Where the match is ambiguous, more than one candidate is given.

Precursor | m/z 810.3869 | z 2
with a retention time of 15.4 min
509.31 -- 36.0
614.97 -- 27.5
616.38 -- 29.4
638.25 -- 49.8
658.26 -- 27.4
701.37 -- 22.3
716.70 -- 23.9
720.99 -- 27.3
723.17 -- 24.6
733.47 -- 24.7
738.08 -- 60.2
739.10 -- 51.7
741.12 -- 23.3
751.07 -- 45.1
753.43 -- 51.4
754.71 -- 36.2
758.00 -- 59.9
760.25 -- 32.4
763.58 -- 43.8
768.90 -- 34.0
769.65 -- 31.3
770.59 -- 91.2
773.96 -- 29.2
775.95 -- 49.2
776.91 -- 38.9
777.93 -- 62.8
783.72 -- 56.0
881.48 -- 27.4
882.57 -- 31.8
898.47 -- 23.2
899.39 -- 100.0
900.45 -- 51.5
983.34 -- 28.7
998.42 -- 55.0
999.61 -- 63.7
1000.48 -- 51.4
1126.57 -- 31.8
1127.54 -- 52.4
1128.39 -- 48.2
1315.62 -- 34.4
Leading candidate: GSC[Carbamidomethyl]STEVEK[Label:2H(4)]ETQEK[Label:2H(4)] (confidence 99%)
Mods: carbamidomethylation on C3, a SILAC label on K9 and a SILAC label on K14 | Calculated monoisotopic mass: 1618.7596 Da | Mass error: -0.2 ppm | Matched intensity: 27% | Species: Homo sapiens | Observed mass: 1618.759 Da | Order not fixed by the main ion series: G1-C3, E8-K9, T11-K14
Matched peaks:
509.31: y4
614.97: y10^2
638.25: y5
658.26: y11^2
881.48: y7-18
899.39: y7
900.45: y7 M+1
998.42: y8
1127.54: y9
1315.62: y11

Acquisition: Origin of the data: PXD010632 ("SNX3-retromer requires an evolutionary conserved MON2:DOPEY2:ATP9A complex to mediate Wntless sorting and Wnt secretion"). Sample organism: Homo sapiens. Experimental condition: strain: RPE-1; material: cell lysate; extract: GFP nanotrap immunoprecipitation; silac channels: GFP (light), GFP-SNX3 (medium), GFP-SNX12 (heavy). The proteins were cleaved with trypsin. The fragmentation method was CID, and the measurements were made on LTQ Orbitrap Velos. MS2 resolution: low (0.5 m/z tolerance).